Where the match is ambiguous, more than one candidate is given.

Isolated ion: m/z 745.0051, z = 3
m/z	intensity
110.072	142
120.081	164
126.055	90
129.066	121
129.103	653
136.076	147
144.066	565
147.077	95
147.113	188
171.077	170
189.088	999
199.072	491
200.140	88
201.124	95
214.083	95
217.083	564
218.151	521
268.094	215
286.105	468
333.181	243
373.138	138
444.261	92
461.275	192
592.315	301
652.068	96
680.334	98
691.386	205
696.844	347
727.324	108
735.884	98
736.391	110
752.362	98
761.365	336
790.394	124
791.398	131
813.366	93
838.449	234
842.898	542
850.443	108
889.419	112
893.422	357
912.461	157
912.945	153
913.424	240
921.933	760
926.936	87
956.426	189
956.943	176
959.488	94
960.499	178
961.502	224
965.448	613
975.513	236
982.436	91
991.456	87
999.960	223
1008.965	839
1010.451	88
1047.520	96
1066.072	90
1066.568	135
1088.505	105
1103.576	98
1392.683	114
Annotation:
110.072	imm H
120.081	imm F
129.103	y1-H2O
136.076	imm Y
147.113	y1
189.088	a2
199.072	b2-H2O
200.140	y2-H2O
201.124	y2-NH3
217.083	b2
218.151	y2
286.105	b3-H2O
333.181	y3
373.138	b4-H2O
461.275	y4
592.315	y5
691.386	y6
696.844	y11²⁺
752.362	y12-H2O²⁺
761.365	y12²⁺
838.449	y7
842.898	y13²⁺
893.422	y14²⁺
913.424	y15-NH3²⁺
921.933	y15²⁺
956.943	y16-NH3²⁺
965.448	y16²⁺
975.513	y8
999.960	y17-H2O²⁺
1008.965	y17²⁺
1103.576	y9
1392.683	y11
Top candidate: DTSSGTYESW(+15.99)QHFVMKDAK, secure
Calculated mass: 2231.9793 Da; Error: +6.3 ppm; Intensity explained: 72%; Protein match: Phosphate-binding protein (pstS, Q728X5); Protein positions: 152-170; Taxon: Nitratidesulfovibrio vulgaris; Precursor neutral mass: 2231.993 Da

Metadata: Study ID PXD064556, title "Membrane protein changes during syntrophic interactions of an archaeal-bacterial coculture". The study's record names Nitratidesulfovibrio vulgaris str. Hildenborough and Methanococcus maripaludis S2. Conditions of this sample: material: whole cells; medium: CCMA medium, anaerobic, 37 °C; time: stationary phase. The protein sample was treated with trypsin for digestion. The peptide ions were fragmented by HCD; the mass spectrometer was Orbitrap Exploris 480.